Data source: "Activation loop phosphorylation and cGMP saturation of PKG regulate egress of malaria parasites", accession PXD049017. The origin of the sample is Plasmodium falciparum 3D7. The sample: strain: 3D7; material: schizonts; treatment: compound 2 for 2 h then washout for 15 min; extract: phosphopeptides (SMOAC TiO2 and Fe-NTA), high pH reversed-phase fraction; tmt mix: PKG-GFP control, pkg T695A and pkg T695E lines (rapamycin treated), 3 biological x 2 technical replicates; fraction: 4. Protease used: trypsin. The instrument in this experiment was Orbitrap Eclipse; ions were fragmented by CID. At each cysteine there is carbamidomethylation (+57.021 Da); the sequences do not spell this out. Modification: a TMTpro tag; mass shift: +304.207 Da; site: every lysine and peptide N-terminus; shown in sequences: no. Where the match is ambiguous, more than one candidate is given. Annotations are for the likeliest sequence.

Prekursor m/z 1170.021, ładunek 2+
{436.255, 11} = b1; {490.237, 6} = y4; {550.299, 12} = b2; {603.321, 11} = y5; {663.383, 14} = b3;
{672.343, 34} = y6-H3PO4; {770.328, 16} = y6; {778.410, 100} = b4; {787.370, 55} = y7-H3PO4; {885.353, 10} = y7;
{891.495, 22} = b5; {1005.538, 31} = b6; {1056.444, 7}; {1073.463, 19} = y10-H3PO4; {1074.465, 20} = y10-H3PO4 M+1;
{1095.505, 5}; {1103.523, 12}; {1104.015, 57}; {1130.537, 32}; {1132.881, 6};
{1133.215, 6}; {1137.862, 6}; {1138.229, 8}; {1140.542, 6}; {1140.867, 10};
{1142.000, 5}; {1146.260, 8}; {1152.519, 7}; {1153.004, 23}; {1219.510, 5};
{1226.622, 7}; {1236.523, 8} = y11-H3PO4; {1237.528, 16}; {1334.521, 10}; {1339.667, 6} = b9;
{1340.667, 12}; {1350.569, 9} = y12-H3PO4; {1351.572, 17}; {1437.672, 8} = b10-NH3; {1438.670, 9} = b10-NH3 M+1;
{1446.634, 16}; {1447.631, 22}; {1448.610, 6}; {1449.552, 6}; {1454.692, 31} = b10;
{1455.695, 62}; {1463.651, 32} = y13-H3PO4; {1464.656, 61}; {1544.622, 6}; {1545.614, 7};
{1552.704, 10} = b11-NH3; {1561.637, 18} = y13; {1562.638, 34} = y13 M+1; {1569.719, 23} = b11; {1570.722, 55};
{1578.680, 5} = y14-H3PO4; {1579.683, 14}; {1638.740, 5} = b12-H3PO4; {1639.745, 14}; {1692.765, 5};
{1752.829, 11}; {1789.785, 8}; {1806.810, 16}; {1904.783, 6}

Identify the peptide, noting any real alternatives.
MNLDLNYGNDDS(ph)LNNSR
Confidence: 98%

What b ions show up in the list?
b1, b2, b3, b4, b5, b6, b9, b10 and b11.

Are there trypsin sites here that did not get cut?
No missed cleavages.

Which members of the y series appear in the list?
y4, y5, y6, y7 and y13.

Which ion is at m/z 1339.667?
The ion b9 gives the peak at m/z 1339.667; it corresponds to the first 9 residues (MNLDLNYGN), charge 1+.